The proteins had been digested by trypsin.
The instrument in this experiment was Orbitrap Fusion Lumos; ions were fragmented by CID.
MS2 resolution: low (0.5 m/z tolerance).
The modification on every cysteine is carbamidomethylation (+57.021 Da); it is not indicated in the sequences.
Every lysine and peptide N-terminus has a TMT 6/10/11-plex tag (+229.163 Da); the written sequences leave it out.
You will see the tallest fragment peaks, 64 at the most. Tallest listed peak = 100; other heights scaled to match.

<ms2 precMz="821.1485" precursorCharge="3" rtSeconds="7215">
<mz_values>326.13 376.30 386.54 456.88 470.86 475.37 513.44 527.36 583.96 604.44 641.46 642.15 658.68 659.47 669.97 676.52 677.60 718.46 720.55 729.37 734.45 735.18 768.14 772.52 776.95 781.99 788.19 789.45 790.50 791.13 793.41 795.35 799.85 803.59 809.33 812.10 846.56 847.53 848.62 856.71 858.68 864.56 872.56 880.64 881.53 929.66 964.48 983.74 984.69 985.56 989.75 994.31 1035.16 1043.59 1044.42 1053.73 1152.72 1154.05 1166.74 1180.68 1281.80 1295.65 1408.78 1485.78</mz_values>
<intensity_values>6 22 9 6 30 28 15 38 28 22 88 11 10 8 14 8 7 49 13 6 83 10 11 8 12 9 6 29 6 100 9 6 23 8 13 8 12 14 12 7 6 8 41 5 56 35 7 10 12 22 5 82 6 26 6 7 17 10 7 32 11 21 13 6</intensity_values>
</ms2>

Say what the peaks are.
376.30 y1 +K, 475.37 y2 +V, 604.44 y3 +E, 718.46 y4 +N, 881.53 y5 +Y, 1180.68 y8 +GEL, 1295.65 y9 +D, 1408.78 y10 +I, 772.52 b3 +KGQ, 470.86 b5^2 +PA, 1053.73 b6 +I, 527.36 b6^2, 1166.74 b7 +I, 583.96 b7^2, 1281.80 b8 +D, 641.46 b8^2, 669.97 b9^2 +G, 734.45 b10^2 +E, 791.13 b11^2 +L, 872.56 b12^2 +Y, 929.66 b13^2 +N, 994.31 b14^2 +E, 1043.59 b15^2 +V, 788.19 y12-H2O^2, 781.99 b11-H2O^2

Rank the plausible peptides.
KGQPAIIDGELYNEVK (99%)

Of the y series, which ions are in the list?
y1, y2, y3, y4, y5, y8, y9 and y10.